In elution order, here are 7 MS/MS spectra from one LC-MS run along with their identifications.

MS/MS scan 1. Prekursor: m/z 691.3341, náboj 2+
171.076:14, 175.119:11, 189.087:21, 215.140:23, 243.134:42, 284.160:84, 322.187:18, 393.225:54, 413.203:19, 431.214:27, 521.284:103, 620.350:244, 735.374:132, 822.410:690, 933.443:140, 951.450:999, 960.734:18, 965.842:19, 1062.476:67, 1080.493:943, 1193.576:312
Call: STLEESDVQAFR, probability 99%
Elemental formula: C58H92N16O23 | Matched intensity: 99% | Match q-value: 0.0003
Peak labels: 171.076 is b2-H2O; 175.119 is y1; 189.087 is b2; 215.140 is internal TL; 243.134 is internal LE; 284.160 is b3-H2O; 322.187 is y2; 393.225 is y3; 413.203 is b4-H2O; 431.214 is b4; 521.284 is y4; 620.350 is y5; 735.374 is y6; 822.410 is y7; 933.443 is y8-H2O; 951.450 is y8; 1062.476 is y9-H2O; 1080.493 is y9; 1193.576 is y10

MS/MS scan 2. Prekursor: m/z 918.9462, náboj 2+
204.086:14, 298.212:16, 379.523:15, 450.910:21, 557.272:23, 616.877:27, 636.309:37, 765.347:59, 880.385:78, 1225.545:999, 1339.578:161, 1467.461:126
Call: LALAENPTFDEGTTMAR, probability 90%
Elemental formula: C78H125N21O28S | Matched intensity: 86% | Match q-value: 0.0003
Peak labels: 298.212 is b3; 636.309 is y6; 765.347 is y7; 880.385 is y8; 1225.545 is y11; 1339.578 is y12

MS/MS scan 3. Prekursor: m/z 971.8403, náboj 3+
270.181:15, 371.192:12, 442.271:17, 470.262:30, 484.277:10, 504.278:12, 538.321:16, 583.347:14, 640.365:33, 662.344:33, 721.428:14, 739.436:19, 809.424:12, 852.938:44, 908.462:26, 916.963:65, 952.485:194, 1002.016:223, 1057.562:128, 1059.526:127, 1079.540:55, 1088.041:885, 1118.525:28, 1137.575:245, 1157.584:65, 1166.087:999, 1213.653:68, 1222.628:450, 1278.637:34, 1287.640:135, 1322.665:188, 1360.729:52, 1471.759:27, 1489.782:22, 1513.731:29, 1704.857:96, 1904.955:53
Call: GLVAELGVGDVAQSEQFRPAAGVSAAQASK, probability 99%
Elemental formula: C125H205N37O43 | Matched intensity: 93% | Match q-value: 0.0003
Peak labels: 270.181 is b3; 371.192 is internal AELG; 470.262 is b5; 504.278 is y5; 583.347 is b6; 640.365 is b7; 662.344 is y7; 721.428 is b8-H2O; 739.436 is b8; 809.424 is y16^2+; 852.938 is y17^2+; 908.462 is y18-NH3^2+; 916.963 is y18^2+; 952.485 is y19^2+; 1002.016 is y20^2+; 1057.562 is y12; 1059.526 is y21^2+; 1079.540 is y22-NH3^2+; 1088.041 is y22^2+; 1137.575 is y23^2+; 1157.584 is y24-NH3^2+; 1166.087 is y24^2+; 1213.653 is y13; 1222.628 is y25^2+; 1278.637 is y26-NH3^2+; 1322.665 is y27^2+; 1360.729 is y14; 1471.759 is y15-NH3; 1704.857 is y17

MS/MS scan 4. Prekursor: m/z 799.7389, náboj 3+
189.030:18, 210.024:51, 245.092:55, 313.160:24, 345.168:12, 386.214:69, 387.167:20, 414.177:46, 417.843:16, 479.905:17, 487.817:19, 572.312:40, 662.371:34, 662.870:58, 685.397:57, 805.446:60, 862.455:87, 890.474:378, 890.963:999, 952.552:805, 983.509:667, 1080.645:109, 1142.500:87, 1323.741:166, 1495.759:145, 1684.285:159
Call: SGTWWGGGLGDAGDKPVALSVPNR, probability 90%
Elemental formula: C106H161N31O33 | Matched intensity: 60% | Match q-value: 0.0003
Peak labels: 386.214 is y3; 414.177 is b4-H2O; 572.312 is y5; 662.371 is y13^2+; 685.397 is y6; 890.474 is y19^2+; 952.552 is y9; 983.509 is y20^2+; 1080.645 is y10; 1323.741 is y13; 1495.759 is y15

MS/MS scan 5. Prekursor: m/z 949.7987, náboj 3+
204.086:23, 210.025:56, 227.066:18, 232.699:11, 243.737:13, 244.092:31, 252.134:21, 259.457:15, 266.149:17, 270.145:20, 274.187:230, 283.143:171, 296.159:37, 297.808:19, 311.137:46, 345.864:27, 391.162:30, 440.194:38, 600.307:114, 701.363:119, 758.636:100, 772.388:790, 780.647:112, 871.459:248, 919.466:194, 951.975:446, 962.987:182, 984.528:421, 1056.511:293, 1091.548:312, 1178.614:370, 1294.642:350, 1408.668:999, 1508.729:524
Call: YFQDLASVSSLEVDDGHLVATGPGDVR, probability 90%
Elemental formula: C124H191N33O44 | Matched intensity: 56% | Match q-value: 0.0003
Peak labels: 244.092 is internal QD; 274.187 is y2; 283.143 is a2; 311.137 is b2; 391.162 is internal FQD; 600.307 is y6; 701.363 is y7; 772.388 is y8; 871.459 is y9; 984.528 is y10; 1178.614 is y12; 1408.668 is y14

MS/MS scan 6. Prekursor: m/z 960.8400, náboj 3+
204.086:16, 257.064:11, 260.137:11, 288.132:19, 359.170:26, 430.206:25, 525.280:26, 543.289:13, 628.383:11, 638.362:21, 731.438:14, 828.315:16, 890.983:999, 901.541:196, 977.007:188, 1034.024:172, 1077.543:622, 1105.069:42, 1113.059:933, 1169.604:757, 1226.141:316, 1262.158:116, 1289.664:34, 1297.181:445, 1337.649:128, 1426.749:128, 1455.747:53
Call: TWAALLASNGDPTRPGNAADGITVITAAR, probability 90%
Elemental formula: C124H202N38O41 | Matched intensity: 92% | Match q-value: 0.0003
Peak labels: 260.137 is a2; 288.132 is b2; 359.170 is b3; 430.206 is b4; 525.280 is b5-H2O; 543.289 is b5; 638.362 is b6-H2O; 731.438 is y7; 890.983 is y18^2+; 901.541 is y9; 977.007 is y20^2+; 1034.024 is y21^2+; 1077.543 is y22^2+; 1113.059 is y23^2+; 1169.604 is y24^2+; 1226.141 is y25^2+; 1297.181 is y27^2+; 1426.749 is y15

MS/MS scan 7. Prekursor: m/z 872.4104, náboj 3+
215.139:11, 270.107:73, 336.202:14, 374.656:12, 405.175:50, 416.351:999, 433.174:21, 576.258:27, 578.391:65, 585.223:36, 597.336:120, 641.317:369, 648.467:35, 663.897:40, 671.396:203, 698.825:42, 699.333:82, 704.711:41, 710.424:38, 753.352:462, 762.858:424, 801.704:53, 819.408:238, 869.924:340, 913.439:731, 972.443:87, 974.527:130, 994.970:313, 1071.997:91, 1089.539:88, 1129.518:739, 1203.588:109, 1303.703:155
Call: (pyro)-QFVPGDYSTLGADGFGFSDTRPAAR, probability 90%
Elemental formula: C117H167N31O38 | Matched intensity: 65% | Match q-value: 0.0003
Peak labels: 215.139 is internal TL; 270.107 is internal PGD; 336.202 is y6^2+; 641.317 is y12^2+; 671.396 is y6; 698.825 is y13^2+; 753.352 is y22^3+; 762.858 is y15^2+; 819.408 is y16^2+; 869.924 is y17^2+; 913.439 is y18^2+; 994.970 is y19^2+; 1071.997 is y21-H2O^2+; 1129.518 is y22^2+

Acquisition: The sample was obtained from Clavibacter nebraskensis NCPPB 2581. Sample details: material: bacterial secretome; strain: DOAB232 (weakly aggressive); medium: tomato xylem sap (non-host). Enzyme: trypsin. The measurements were made on Q Exactive.